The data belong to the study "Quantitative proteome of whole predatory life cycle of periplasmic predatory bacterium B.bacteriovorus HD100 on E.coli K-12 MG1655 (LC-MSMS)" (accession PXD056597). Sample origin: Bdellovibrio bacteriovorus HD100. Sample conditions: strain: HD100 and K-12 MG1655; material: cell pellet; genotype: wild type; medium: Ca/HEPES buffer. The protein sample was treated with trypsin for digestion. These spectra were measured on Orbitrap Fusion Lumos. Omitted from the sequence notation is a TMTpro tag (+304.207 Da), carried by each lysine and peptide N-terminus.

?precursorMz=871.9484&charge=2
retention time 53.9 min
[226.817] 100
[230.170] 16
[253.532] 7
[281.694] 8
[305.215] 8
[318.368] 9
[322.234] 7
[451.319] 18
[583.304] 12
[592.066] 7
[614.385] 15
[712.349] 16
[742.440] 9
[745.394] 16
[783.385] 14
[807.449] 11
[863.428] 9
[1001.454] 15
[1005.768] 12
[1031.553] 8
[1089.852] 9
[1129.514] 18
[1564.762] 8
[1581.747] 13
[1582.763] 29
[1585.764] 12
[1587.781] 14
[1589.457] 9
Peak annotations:
y1 +K 451.319
y2 +Y 614.385
y3 +Q 742.440
y6 +ASM 1031.553
b2 +YD 583.304
b3 +E 712.349
b4 +A 783.385
b6 +SM 1001.454
b7 +Q 1129.514
p-NH3^2 863.428
intact tag 305.215
Plausible peptides:
- YDEASMQYK (confidence 99%)
PTMs: only the fixed ones | Molecular formula: C65[13C]14H121N13[15N]4O24S | Calculated monoisotopic mass: 1741.8842 Da | Error: -1.1 ppm | Explained intensity: 33% | Bonds covered: 6 of 8 | Species: Bdellovibrio bacteriovorus